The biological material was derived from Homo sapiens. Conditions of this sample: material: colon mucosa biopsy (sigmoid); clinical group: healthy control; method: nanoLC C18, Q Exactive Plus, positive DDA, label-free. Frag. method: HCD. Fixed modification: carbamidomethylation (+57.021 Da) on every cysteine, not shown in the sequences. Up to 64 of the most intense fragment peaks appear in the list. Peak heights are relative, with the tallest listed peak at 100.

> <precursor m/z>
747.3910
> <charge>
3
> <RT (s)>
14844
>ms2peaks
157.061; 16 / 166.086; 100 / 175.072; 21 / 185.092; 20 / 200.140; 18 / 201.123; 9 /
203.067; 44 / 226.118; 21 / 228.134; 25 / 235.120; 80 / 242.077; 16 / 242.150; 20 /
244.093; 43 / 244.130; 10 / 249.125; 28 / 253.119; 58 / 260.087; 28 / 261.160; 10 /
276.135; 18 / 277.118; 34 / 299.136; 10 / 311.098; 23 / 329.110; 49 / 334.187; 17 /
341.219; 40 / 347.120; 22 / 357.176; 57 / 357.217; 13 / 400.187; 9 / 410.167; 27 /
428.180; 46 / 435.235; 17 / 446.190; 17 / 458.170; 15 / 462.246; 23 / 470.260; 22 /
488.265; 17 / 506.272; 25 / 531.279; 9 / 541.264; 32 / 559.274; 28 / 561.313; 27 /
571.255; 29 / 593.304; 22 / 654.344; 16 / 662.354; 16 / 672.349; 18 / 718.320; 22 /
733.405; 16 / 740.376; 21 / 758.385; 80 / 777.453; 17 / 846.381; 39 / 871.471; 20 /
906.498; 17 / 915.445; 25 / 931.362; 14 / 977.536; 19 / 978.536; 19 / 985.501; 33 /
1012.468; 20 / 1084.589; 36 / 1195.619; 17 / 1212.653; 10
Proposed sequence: SDGSVLLN[+0.9840]QLQVNLPHVTASF (50%); SDGSVLLNQ[+0.9840]LQVNLPHVTASF (45%)
The peaks do not settle the modification site.
Measured neutral mass: 2239.151 Da
Peak labels (top candidate):
y1	166.086
a2	175.072
internal QV-CO	200.140
internal VT	201.123
b2	203.067
internal GSV-H2O	226.118
internal QV	228.134
internal PH	235.120
b3-H2O	242.077
internal QL	242.150
internal N[+0.9840]Q	244.093
internal GSV	244.130
y2	253.119
b3	260.087
b4-H2O	329.110
internal PHV	334.187
internal LQV	341.219
b4	347.120
internal LN[+0.9840]Q	357.176
internal GSVL	357.217
b5-H2O	428.180
internal PHVT	435.235
b5	446.190
internal NLPH	462.246
internal LLN[+0.9840]Q	470.260
internal PHVTA	506.272
a6	531.279
b6-H2O	541.264
b6	559.274
internal PHVTAS	593.304
b7-H2O	654.344
y7-H2O	740.376
y7	758.385
y8	871.471
b9	915.445
y10	1084.589
y11-NH3	1195.619